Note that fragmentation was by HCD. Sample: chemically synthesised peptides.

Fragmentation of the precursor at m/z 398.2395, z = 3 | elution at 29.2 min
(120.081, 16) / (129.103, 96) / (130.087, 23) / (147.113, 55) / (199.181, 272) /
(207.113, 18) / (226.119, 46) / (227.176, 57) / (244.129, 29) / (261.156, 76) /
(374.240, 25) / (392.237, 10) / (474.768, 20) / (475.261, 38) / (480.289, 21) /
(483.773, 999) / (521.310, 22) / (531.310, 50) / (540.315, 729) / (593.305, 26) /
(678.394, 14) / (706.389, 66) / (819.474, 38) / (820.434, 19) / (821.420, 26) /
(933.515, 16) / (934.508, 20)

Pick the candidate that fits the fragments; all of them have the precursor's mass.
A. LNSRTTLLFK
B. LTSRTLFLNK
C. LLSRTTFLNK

LLSRTTFLNK (C).

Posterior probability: 0.99
Assignments: 147.113 = y1, 261.156 = y2, 374.240 = y3, 521.310 = y4, 483.773 = y8^2, 540.315 = y9^2, 227.176 = b2, 819.474 = b7, 129.103 = y1-H2O, 130.087 = y1-NH3, 244.129 = y2-NH3, 474.768 = y8-H2O^2, 475.261 = y8-NH3^2, 531.310 = y9-H2O^2, 199.181 = a2, 392.237 = parent-H2O^3, 120.081 = imm. F